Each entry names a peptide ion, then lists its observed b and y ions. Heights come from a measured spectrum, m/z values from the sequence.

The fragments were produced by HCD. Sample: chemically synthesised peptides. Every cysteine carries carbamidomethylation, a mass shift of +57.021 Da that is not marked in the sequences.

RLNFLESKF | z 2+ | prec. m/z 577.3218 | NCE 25
988.557, 110 = b(8) | 860.462, 739 = b(7) |
773.430, 999 = b(6) | 644.388, 340 = b(5) |
623.340, 20 = y(5) | 531.304, 140 = b(4) |
510.256, 50 = y(4) | 494.782, 130 = b(8)++ |
430.735, 10 = b(7)++ | 387.219, 20 = b(6)++ |
384.235, 40 = b(3) | 381.213, 340 = y(3) |
322.698, 30 = b(5)++ | 294.181, 170 = y(2) |
270.192, 10 = b(2) | 166.086, 110 = y(1)

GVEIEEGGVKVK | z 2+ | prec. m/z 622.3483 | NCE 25
1097.584, 200 = b(11) | 1087.599, 370 = y(10) |
998.515, 60 = b(10) | 958.557, 539 = y(9) |
870.420, 100 = b(9) | 845.473, 999 = y(8) |
716.430, 420 = y(7) | 714.330, 40 = b(7) |
657.309, 80 = b(6) | 593.838, 70 = y(11)++ |
587.388, 370 = y(6) | 544.303, 929 = y(10)++ |
530.366, 60 = y(5) | 528.266, 110 = b(5) |
499.761, 40 = b(10)++ | 479.782, 210 = y(9)++ |
473.345, 30 = y(4) | 423.240, 40 = y(8)++ |
399.224, 140 = b(4) | 374.276, 120 = y(3) |
286.140, 739 = b(3) | 246.181, 140 = y(2) |
157.097, 509 = b(2) | 147.113, 160 = y(1)

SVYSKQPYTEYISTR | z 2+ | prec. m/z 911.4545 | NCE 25
1635.801, 30 = y(13) | 1472.738, 30 = y(12) |
1459.710, 20 = b(12) | 1385.706, 30 = y(11) |
1257.611, 410 = y(10) | 1183.563, 10 = b(10) |
1129.552, 999 = y(9) | 1032.500, 30 = y(8) |
953.473, 10 = b(8) | 869.436, 30 = y(7) |
818.404, 210 = y(13)++ | 768.389, 20 = y(6) |
736.873, 120 = y(12)++ | 693.357, 549 = b(6) |
639.346, 60 = y(5) | 629.309, 10 = y(10)++ |
565.298, 140 = b(5) | 476.283, 20 = y(4) |
437.203, 110 = b(4) | 363.199, 50 = y(3) |
350.171, 80 = b(3) | 276.167, 10 = y(2) |
187.108, 40 = b(2)

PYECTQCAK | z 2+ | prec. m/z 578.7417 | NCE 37
1059.423, 969 = y(8) | 896.360, 969 = y(7) |
767.317, 799 = y(6) | 607.287, 480 = y(5) |
550.197, 150 = b(4) | 506.239, 100 = y(4) |
390.166, 450 = b(3) | 378.181, 939 = y(3) |
261.123, 999 = b(2) | 218.150, 130 = y(2) |
147.113, 649 = y(1)

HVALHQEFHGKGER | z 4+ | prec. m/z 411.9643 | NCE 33
1087.528, 30 = y(9) | 962.484, 40 = b(8) |
959.469, 60 = y(8) | 830.427, 130 = y(7) |
815.416, 40 = b(7) | 704.858, 30 = y(12)++ |
683.358, 210 = y(6) | 669.339, 40 = y(11)++ |
612.797, 200 = y(10)++ | 558.315, 130 = b(5) |
546.299, 999 = y(5) | 544.268, 180 = y(9)++ |
503.264, 90 = y(13)+++ | 489.278, 270 = y(4) |
481.746, 100 = b(8)++ | 480.238, 100 = y(8)++ |
470.241, 140 = y(12)+++ | 446.562, 60 = y(11)+++ |
428.891, 40 = b(11)+++ | 421.256, 579 = b(4) |
415.717, 190 = y(7)++ | 408.867, 360 = y(10)+++ |
408.212, 460 = b(7)++ | 386.193, 30 = b(10)+++ |
367.186, 50 = b(9)+++ | 361.183, 769 = y(3) |
343.690, 220 = b(6)++ | 342.183, 430 = y(6)++ |
308.172, 470 = b(3) | 304.162, 50 = y(2) |
279.661, 130 = b(5)++ | 273.653, 170 = y(5)++ |
245.143, 30 = y(4)++ | 237.135, 470 = b(2) |
175.119, 390 = y(1)

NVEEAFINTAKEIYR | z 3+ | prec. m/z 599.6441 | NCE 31
1325.721, 20 = y(11) | 1254.684, 50 = y(10) |
1107.616, 150 = y(9) | 994.532, 320 = y(8) |
841.941, 30 = y(14)++ | 792.407, 999 = y(13)++ |
779.441, 110 = y(6) | 727.886, 420 = y(12)++ |
708.404, 120 = y(5) | 663.364, 420 = y(11)++ |
627.846, 300 = y(10)++ | 580.309, 110 = y(4) |
554.311, 220 = y(9)++ | 497.769, 120 = y(8)++ |
472.204, 20 = b(4) | 451.266, 50 = y(3) |
440.748, 30 = y(7)++ | 343.161, 90 = b(3) |
338.182, 40 = y(2) | 214.119, 290 = b(2) |
175.119, 90 = y(1)

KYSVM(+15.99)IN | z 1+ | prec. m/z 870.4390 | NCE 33
738.385, 739 = b(6) | 625.301, 760 = b(5) |
579.281, 152 = y(5) | 478.266, 999 = b(4) |
393.180, 652 = y(3) | 379.198, 565 = b(3) |
292.166, 413 = b(2) | 246.145, 391 = y(2) |
133.061, 326 = y(1)

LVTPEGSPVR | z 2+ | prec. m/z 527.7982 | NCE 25
941.505, 20 = y(9) | 842.437, 390 = y(8) |
741.389, 739 = y(7) | 644.336, 50 = y(6) |
515.294, 70 = y(5) | 458.272, 10 = y(4) |
421.722, 999 = y(8)++ | 371.240, 20 = y(3) |
371.198, 669 = y(7)++ | 314.207, 300 = b(3) |
213.160, 410 = b(2)

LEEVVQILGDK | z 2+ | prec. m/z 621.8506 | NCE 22
1129.610, 120 = y(10) | 1000.567, 999 = y(9) |
981.562, 40 = b(9) | 924.540, 130 = b(8) |
871.525, 350 = y(8) | 811.456, 110 = b(7) |
772.456, 639 = y(7) | 698.372, 70 = b(6) |
673.388, 360 = y(6) | 570.313, 160 = b(5) |
565.309, 100 = y(10)++ | 545.329, 150 = y(5) |
500.787, 90 = y(9)++ | 471.245, 300 = b(4) |
432.245, 160 = y(4) | 372.177, 360 = b(3) |
319.161, 380 = y(3) | 262.140, 40 = y(2) |
243.134, 819 = b(2) | 147.113, 50 = y(1)

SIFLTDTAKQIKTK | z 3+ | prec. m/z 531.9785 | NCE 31
1133.652, 50 = y(10) | 1032.605, 20 = y(9) |
917.578, 20 = y(8) | 816.530, 20 = y(7) |
745.493, 20 = y(6) | 697.406, 999 = y(12)++ |
623.872, 240 = y(11)++ | 617.398, 20 = y(5) |
567.330, 290 = y(10)++ | 516.806, 30 = y(9)++ |
489.340, 20 = y(4) | 459.293, 30 = y(8)++ |
376.255, 30 = y(3) | 348.192, 40 = b(3) |
248.160, 80 = y(2) | 201.123, 200 = b(2) |
147.113, 40 = y(1)

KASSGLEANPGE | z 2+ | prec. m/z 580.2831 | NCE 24
1012.506, 30 = b(11) | 858.432, 519 = b(9) |
744.389, 60 = b(8) | 673.352, 40 = b(7) |
616.257, 20 = y(6) | 544.309, 50 = b(6) |
506.757, 70 = b(11)++ | 487.215, 10 = y(5) |
478.246, 40 = b(10)++ | 429.719, 40 = b(9)++ |
416.178, 60 = y(4) | 302.135, 999 = y(3) |
205.082, 10 = y(2) | 148.060, 50 = y(1)

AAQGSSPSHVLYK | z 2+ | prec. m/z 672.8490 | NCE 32
1074.558, 999 = y(10) | 1035.522, 230 = b(11) |
1017.536, 290 = y(9) | 930.504, 310 = y(8) |
843.472, 539 = y(7) | 601.812, 180 = y(11)++ |
522.329, 190 = y(4) | 423.260, 260 = y(3) |
422.240, 150 = y(7)++ | 310.176, 300 = y(2) |
271.140, 210 = b(3) | 147.113, 210 = y(1) |
143.081, 230 = b(2)

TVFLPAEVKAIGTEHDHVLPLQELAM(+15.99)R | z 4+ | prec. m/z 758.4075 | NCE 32
1322.725, 60 = y(11) | 1285.673, 150 = y(23)++ |
1237.147, 40 = y(22)++ | 1201.628, 80 = y(21)++ |
1185.666, 60 = y(10) | 1137.107, 80 = y(20)++ |
1087.573, 250 = y(19)++ | 1086.598, 210 = y(9) |
1029.555, 40 = b(19)++ | 1023.525, 240 = y(18)++ |
988.007, 110 = y(17)++ | 973.514, 470 = y(8) |
944.169, 200 = y(25)+++ | 931.465, 160 = y(16)++ |
902.954, 20 = y(15)++ | 895.146, 120 = y(24)+++ |
876.461, 50 = y(7) | 857.451, 899 = y(23)+++ |
852.430, 70 = y(14)++ | 842.451, 30 = b(23)+++ |
825.100, 30 = y(22)+++ | 801.421, 40 = y(21)+++ |
799.437, 350 = b(22)+++ | 787.909, 50 = y(13)++ |
763.377, 120 = y(6) | 758.408, 999 = b(7) |
719.380, 30 = y(12)++ | 661.866, 50 = y(11)++ |
635.318, 100 = y(5) | 543.802, 20 = y(9)++ |
506.276, 80 = y(4) | 487.260, 110 = y(8)++ |
461.276, 40 = b(4) | 393.191, 60 = y(3) |
348.192, 430 = b(3) | 322.154, 20 = y(2) |
201.123, 989 = b(2) | 175.119, 130 = y(1)